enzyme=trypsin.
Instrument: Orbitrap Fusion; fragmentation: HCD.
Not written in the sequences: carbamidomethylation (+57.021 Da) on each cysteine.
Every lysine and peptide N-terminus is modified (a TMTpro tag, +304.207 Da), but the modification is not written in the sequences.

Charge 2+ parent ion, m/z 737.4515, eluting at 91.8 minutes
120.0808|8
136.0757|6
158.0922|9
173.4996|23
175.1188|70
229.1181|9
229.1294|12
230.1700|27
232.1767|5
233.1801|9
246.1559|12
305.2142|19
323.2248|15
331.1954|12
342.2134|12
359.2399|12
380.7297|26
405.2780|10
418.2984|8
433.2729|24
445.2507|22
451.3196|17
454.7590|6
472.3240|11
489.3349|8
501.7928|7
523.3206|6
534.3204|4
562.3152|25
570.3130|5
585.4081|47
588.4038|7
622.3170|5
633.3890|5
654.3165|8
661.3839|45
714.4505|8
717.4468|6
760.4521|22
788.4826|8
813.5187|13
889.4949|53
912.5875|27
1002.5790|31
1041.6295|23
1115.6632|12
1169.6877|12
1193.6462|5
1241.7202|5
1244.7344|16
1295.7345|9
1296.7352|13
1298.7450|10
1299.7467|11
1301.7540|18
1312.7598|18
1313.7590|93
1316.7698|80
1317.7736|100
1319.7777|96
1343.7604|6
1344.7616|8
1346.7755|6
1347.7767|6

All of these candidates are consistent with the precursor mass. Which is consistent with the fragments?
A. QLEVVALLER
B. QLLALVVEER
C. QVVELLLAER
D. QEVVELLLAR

D
Matched b and y ions stand at 3 for A, 3 for B, 5 for C and 16 for D.

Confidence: almost certain
Peak assignments: y1 +R = 175.1188, y2 +A = 246.1559, y3 +L = 359.2399, y4 +L = 472.3240, y5 +L = 585.4081, y6 +E = 714.4505, y7 +V = 813.5187, y8 +V = 912.5875, y9 +E = 1041.6295, b1 +Q = 433.2729, b2 +E = 562.3152, b3 +V = 661.3839, b4 +V = 760.4521, b5 +E = 889.4949, b6 +L = 1002.5790, b7 +L = 1115.6632, y1-NH3 = 158.0922, y2-NH3 = 229.1294, y3-NH3 = 342.2134, a1 = 405.2780, a2 = 534.3204, a3 = 633.3890, intact tag = 305.2142